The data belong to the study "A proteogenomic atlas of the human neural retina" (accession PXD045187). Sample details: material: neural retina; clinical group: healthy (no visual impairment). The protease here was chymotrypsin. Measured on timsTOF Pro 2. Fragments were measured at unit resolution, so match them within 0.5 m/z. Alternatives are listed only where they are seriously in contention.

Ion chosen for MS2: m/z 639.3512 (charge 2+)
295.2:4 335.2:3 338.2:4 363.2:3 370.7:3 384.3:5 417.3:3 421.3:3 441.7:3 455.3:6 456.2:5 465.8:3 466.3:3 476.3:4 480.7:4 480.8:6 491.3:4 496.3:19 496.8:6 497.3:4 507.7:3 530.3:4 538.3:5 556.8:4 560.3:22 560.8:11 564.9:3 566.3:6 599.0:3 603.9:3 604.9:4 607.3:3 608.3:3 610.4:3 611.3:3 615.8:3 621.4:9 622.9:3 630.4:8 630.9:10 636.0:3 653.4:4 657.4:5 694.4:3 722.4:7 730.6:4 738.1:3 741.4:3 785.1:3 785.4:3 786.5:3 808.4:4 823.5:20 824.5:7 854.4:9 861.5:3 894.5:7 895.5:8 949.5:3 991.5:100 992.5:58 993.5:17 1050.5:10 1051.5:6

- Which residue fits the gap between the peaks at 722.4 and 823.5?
  The gap comes to 101.1. The residue that fits is threonine (T), residue mass 101.0.

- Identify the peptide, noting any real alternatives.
  ASKPATTIRWF, confident, 99%

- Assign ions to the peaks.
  {"384.3": "b4", "455.3": "b5", "491.3": "y3-17", "496.3": "y8^2+", "538.3": "b6-18", "560.3": "y9^2+", "621.4": "y4", "657.4": "b7", "722.4": "y5", "823.5": "y6", "824.5": "y6 isotope", "894.5": "y7", "991.5": "y8", "992.5": "y8 isotope"}

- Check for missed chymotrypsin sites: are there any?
  The number of missed sites is 1: after W10.

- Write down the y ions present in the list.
  y4, y5, y6, y7, y8 and y9.